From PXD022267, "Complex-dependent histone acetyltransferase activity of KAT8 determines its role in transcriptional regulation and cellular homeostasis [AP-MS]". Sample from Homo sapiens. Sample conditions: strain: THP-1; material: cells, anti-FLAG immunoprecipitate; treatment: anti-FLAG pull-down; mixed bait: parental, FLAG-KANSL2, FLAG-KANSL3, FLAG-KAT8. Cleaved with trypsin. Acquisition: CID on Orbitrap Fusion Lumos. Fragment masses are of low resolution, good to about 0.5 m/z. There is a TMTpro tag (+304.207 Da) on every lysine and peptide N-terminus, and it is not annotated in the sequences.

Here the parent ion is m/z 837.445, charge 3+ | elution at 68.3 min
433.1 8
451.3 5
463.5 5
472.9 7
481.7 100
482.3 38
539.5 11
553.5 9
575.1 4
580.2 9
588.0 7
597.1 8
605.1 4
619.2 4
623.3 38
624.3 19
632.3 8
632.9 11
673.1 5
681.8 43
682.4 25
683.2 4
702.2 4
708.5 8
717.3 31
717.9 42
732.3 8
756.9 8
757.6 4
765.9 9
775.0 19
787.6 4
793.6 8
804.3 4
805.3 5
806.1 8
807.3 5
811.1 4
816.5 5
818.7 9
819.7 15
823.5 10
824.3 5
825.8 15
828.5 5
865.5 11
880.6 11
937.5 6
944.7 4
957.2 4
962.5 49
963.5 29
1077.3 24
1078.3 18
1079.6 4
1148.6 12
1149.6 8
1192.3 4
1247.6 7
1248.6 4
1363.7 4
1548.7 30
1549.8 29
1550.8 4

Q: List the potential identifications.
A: QATSTSGPASAVADPPSTEK
How sure: firm
Lower-ranked matches: nothing close

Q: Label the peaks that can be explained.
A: y1 at 451.3; y6 2+ at 481.7; y7 2+ at 539.5; b9 2+ at 553.5; b11-H2O 2+ at 623.3; b11 2+ at 632.3; b12 2+ at 681.8; b13-H2O 2+ at 708.5; b13 2+ at 717.3; b14-H2O 2+ at 765.9; b14 2+ at 775.0; y13 2+ at 787.6; b15 2+ at 823.5; y5 at 865.5; b7 at 937.5; y6 at 962.5; y6 iso1 at 963.5; y8 at 1148.6; y8 iso1 at 1149.6; y9 at 1247.6; y9 iso1 at 1248.6; b14 at 1548.7; b14 iso1 at 1549.8

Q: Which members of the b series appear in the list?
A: b7, b9, b11, b12, b13, b14 and b15.

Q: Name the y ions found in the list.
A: y1, y5, y6, y7, y8, y9 and y13.

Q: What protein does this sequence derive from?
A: Serine/Arginine-related protein 53 (RSRC1, Q96IZ7), residues 262 to 281.

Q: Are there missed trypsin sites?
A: No.